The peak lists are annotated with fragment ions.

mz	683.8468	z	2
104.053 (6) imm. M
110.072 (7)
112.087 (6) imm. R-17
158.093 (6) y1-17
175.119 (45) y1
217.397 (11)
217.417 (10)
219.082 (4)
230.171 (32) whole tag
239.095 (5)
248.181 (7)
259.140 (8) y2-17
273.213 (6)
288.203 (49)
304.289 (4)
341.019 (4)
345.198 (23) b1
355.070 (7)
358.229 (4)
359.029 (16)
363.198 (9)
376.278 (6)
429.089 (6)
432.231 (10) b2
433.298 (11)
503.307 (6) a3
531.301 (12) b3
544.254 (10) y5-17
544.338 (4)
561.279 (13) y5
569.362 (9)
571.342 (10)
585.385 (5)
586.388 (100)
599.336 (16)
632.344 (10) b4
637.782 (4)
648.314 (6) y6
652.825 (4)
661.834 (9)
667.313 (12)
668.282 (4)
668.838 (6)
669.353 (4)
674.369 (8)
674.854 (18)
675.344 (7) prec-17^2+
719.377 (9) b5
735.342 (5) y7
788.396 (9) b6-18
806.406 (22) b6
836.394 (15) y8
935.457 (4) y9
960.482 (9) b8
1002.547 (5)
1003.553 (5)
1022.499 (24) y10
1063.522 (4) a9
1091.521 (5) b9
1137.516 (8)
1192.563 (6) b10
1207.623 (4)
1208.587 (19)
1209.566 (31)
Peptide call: (+229.16)-DSVTSSPGMTR (confidence 99%)
Calculated monoisotopic mass: 1365.6761 Da
Cleavages seen: 9 of 10
Taxon: Rattus norvegicus
Observed mass: 1365.679 Da
Order not shown by the fragments: P7-G8

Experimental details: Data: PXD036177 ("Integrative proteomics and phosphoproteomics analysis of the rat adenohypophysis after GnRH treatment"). The material is from Rattus norvegicus. The protease here was trypsin. Measured on Q Exactive HF (HCD).